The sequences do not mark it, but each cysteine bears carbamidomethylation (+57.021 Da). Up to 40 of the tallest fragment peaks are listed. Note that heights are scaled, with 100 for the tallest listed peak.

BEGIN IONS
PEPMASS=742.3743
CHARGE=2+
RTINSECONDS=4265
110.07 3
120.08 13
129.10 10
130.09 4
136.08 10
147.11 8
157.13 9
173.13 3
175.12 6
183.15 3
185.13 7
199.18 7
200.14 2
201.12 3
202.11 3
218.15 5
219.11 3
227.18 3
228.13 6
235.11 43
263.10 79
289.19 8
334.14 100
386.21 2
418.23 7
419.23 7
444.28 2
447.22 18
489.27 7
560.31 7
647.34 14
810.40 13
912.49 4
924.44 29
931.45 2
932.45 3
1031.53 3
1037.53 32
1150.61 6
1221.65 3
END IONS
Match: DFAIINYSAAEAAK [0.99]
Modified residues: none
Formula: C67H102N16O22
Calculated monoisotopic mass: 1482.7355 Da
Cleavages seen: 12 of 13
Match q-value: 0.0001
Protein: Uncharacterized protein (Esi_0025_0082, D7FTF9)
Position in protein: 493-506
Taxon: Ectocarpus siliculosus
Stretches of unproven order: D1-F2
Ions assigned:
m/z 120.08: immonium F
m/z 129.10: y1-H2O
m/z 130.09: y1-NH3
m/z 136.08: immonium Y
m/z 147.11: y1
m/z 157.13: int(AI-CO)
m/z 185.13: int(AI)
m/z 199.18: int(II-CO)
m/z 200.14: y2-H2O
m/z 201.12: y2-NH3
m/z 218.15: y2
m/z 219.11: int(FA)
m/z 227.18: int(II)
m/z 228.13: int(IN)
m/z 235.11: a2
m/z 263.10: b2
m/z 289.19: y3
m/z 334.14: b3
m/z 418.23: y4
m/z 419.23: a4
m/z 447.22: b4
m/z 489.27: y5
m/z 560.31: b5
m/z 647.34: y7
m/z 810.40: y8
m/z 924.44: b8
m/z 1037.53: y10
m/z 1150.61: y11
m/z 1221.65: y12

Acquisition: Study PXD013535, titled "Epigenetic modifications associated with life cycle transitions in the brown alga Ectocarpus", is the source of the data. The sample material stems from Ectocarpus siliculosus. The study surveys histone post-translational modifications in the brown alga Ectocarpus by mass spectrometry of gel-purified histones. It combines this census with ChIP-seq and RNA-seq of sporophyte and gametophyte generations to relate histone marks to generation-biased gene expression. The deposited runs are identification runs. Recorded for this sample: strain: Ec32; material: histones from isolated nuclei; extract: acid-extracted histones, SDS-PAGE gel band, protease digest. The digestion used trypsin. Measured on Q Exactive HF-X (HCD).